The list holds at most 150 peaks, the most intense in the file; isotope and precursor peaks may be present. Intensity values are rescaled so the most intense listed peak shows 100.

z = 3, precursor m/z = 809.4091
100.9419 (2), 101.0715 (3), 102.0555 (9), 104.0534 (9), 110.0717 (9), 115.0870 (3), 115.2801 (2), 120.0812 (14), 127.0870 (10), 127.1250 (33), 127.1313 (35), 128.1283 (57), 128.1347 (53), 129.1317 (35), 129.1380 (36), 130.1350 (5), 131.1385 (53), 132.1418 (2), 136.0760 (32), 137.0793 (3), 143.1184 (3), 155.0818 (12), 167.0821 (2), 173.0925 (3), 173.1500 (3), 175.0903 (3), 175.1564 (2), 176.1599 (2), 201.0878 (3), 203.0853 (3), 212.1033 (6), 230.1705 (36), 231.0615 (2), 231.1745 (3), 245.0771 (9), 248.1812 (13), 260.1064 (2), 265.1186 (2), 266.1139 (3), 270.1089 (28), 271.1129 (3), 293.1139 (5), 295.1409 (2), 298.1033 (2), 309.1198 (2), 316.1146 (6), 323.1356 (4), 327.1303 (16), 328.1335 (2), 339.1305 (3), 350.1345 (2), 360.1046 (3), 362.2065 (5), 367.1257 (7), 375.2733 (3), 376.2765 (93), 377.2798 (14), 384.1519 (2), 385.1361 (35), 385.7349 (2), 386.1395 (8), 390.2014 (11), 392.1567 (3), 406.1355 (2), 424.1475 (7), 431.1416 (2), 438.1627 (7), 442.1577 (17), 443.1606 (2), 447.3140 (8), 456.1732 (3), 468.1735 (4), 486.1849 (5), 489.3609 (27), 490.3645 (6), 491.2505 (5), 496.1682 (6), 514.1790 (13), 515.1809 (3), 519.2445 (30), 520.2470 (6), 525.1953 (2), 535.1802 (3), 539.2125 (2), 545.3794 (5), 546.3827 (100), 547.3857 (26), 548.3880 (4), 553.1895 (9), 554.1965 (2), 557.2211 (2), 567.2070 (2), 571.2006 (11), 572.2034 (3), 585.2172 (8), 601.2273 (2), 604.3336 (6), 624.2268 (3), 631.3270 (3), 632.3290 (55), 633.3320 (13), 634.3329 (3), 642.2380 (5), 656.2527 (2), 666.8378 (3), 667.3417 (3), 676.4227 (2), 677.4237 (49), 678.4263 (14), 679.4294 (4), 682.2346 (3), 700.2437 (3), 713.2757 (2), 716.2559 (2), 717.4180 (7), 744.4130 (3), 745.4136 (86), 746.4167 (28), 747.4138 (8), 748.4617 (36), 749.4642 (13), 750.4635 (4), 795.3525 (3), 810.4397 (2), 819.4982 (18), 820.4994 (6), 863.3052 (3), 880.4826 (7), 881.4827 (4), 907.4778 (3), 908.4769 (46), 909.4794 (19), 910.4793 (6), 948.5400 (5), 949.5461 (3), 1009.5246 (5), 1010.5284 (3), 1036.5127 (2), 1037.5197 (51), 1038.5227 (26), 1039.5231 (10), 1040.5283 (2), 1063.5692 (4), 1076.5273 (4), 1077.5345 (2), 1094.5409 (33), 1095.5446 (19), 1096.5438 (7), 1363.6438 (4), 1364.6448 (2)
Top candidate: (tmt)-C(cam)ELLYEGPGDDEAAMGIK(tmt)
Match probability: 99%
Alternatives: none close
Modifications: a TMT 6/10/11-plex tag on the N-terminus, carbamidomethylation on C1 and a TMT 6/10/11-plex tag on K18
Monoisotopic mass: 2425.1911 Da
Precursor error: +5.9 ppm
Matched intensity: 87%
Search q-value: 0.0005
From protein: Elongation factor 2 (EEF2, A0A669C033)
Location: 386-403
Organism: Oreochromis niloticus
Precursor neutral mass: 2425.205 Da
Peaks accounted for:
m/z 102.06: imm. E
m/z 104.05: imm. M
m/z 127.09: internal GP-CO
m/z 127.13: reporter ion
m/z 127.13: reporter ion
m/z 128.13: reporter ion
m/z 128.13: reporter ion
m/z 129.13: reporter ion
m/z 129.14: reporter ion
m/z 130.14: reporter ion
m/z 131.14: reporter ion
m/z 132.14: reporter ion M+1
m/z 136.08: imm. Y
m/z 137.08: imm. Y M+1
m/z 155.08: internal GP
m/z 173.09: internal EA-CO
m/z 175.09: internal AM-CO
m/z 201.09: internal EA
m/z 203.09: internal AM
m/z 212.10: internal GPG
m/z 230.17: cleaved tag
m/z 231.06: internal DD
m/z 231.17: cleaved tag M+1
m/z 245.08: internal DE
m/z 260.11: internal AMG
m/z 265.12: internal YE-CO
m/z 270.11: internal PGD
m/z 271.11: internal PGD M+1
m/z 293.11: internal YE
m/z 298.10: internal DEA-H2O
m/z 316.11: internal DEA
m/z 327.13: internal GPGD
m/z 328.13: internal GPGD M+1
m/z 350.13: internal YEG
m/z 360.10: internal DDE
m/z 362.21: a1
m/z 376.28: y1
m/z 377.28: y1 M+1
m/z 385.14: internal PGDD
m/z 386.14: internal PGDD M+1
m/z 390.20: b1
m/z 431.14: internal DDEA
m/z 489.36: y2
m/z 490.36: y2 M+1
m/z 491.25: a2
m/z 514.18: internal PGDDE
m/z 515.18: internal PGDDE M+1
m/z 519.24: b2
m/z 520.25: b2 M+1
m/z 546.38: y3
m/z 547.39: y3 M+1
m/z 548.39: y3 M+2
m/z 585.22: internal PGDDEA
m/z 604.33: a3
m/z 632.33: b3
m/z 633.33: b3 M+1
m/z 634.33: b3 M+2
m/z 666.84: y11 2+
m/z 667.34: y11 2+ M+1
m/z 677.42: y4
m/z 678.43: y4 M+1
m/z 679.43: y4 M+2
m/z 717.42: a4
m/z 745.41: b4
m/z 746.42: b4 M+1
m/z 747.41: b4 M+2
m/z 748.46: y5
m/z 749.46: y5 M+1
m/z 750.46: y5 M+2
m/z 819.50: y6
m/z 820.50: y6 M+1
m/z 880.48: a5
m/z 881.48: a5 M+1
m/z 908.48: b5
m/z 909.48: b5 M+1
m/z 910.48: b5 M+2
m/z 948.54: y7
m/z 949.55: y7 M+1
m/z 1009.52: a6
m/z 1010.53: a6 M+1
m/z 1037.52: b6
m/z 1038.52: b6 M+1
m/z 1039.52: b6 M+2
m/z 1040.53: b6 M+3
m/z 1063.57: y8
m/z 1076.53: b7-H2O
m/z 1077.53: b7-H2O M+1
m/z 1094.54: b7
m/z 1095.54: b7 M+1
m/z 1096.54: b7 M+2
m/z 1363.64: b10
m/z 1364.64: b10 M+1

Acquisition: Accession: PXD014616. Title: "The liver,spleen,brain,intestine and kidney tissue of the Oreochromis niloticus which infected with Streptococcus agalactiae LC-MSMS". organism=Oreochromis niloticus niloticus. Recorded for this sample: fraction: 5. Protease: trypsin. The fragmentation method was HCD, and the measurements were made on Q Exactive.